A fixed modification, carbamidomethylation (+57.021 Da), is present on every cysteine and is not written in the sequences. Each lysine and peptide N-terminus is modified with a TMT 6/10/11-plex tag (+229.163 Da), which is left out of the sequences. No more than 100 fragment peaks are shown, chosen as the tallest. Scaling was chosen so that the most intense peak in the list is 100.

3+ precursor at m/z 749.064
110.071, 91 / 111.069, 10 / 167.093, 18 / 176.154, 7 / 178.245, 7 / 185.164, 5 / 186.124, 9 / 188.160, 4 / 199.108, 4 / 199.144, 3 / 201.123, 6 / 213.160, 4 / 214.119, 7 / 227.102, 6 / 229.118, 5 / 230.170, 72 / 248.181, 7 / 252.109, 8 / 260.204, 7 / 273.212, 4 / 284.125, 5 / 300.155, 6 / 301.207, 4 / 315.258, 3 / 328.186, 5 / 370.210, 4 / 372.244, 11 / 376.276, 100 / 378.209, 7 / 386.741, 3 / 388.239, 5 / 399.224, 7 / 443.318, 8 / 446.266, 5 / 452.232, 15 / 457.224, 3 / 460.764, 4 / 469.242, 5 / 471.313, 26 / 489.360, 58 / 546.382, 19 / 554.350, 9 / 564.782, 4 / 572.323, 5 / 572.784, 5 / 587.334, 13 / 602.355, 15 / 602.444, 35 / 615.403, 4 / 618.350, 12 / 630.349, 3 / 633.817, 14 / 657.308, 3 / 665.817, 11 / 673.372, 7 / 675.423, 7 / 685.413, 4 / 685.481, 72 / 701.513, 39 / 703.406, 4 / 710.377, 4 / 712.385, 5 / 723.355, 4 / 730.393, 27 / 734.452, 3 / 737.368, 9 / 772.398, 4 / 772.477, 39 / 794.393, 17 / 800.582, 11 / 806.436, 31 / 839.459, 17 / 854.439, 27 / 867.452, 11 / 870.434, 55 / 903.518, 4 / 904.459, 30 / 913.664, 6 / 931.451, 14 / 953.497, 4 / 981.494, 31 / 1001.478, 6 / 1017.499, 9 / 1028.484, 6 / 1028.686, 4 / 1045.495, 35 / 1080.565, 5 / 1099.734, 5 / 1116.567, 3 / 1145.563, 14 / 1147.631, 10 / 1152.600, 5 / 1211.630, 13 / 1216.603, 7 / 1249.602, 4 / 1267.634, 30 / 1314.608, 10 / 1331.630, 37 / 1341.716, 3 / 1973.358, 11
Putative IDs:
* AAVM[Oxidation]HDILDMMPEGIK (good, 95%)
Calculated mass: 2244.1722 Da; Cleavages seen: 13 of 15; Taxon: Homo sapiens; Residues whose order the peaks leave open: I7-D9
Matched peaks: 110.071 Imm-H, 230.170 cleaved tag, 273.212 a(1), 284.125 int PEG, 300.155 int EGI, 301.207 b(1), 372.244 b(2), 376.276 y(1), 378.209 b(5)++, 386.741 y(5)++, 443.318 a(3), 471.313 b(3), 489.360 y(2), 546.382 y(3), 554.350 b(4)-CH4SO, 618.350 b(4), 675.423 y(4), 772.477 y(5), 806.436 b(6)-CH4SO, 870.434 b(6), 903.518 y(6), 1147.631 b(9)-CH4SO, 1211.630 b(9)

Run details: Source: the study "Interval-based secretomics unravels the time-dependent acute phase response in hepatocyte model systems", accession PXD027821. Sample species: Homo sapiens. The sample: material: secretome (cell culture supernatant). Peptides were produced with trypsin as the protease. Measurements were performed with Q Exactive as the instrument.